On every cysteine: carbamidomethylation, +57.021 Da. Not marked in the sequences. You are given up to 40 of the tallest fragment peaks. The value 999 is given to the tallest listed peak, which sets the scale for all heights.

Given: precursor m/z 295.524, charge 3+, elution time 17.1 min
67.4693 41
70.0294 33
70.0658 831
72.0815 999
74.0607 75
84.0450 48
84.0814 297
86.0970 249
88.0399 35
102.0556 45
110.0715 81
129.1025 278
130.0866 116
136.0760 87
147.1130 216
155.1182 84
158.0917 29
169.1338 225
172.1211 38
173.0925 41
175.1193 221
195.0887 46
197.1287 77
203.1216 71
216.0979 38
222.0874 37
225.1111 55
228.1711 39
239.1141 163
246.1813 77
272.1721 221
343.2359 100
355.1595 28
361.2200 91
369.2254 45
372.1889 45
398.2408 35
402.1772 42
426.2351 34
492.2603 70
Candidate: VKTNVPVK [likely, 75%]
Observed mass: 883.550 Da
Fragment matches: {"immonium P": 70.0658, "immonium V": 72.0815, "y1(2+)": 74.0607, "immonium K-NH3": 84.0814, "y1-H2O": 129.1025, "y1-NH3": 130.0866, "y1": 147.1130, "internal VP-CO": 169.1338, "y3(2+)": 172.1211, "internal VP": 197.1287, "internal TN": 216.0979, "b2": 228.1711, "y2": 246.1813, "y3": 343.2359, "b7-NH3(2+)": 361.2200, "b4-NH3": 426.2351}

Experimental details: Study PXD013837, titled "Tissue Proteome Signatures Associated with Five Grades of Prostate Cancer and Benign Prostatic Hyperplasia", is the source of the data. The sample comes from Homo sapiens. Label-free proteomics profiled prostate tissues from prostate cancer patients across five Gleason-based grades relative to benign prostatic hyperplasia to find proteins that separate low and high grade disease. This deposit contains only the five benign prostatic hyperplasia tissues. Sample details: material: prostate tissue; clinical group: benign prostatic hyperplasia. The enzyme used for digestion was trypsin. Tandem mass spectra were obtained on Q Exactive by means of HCD fragmentation.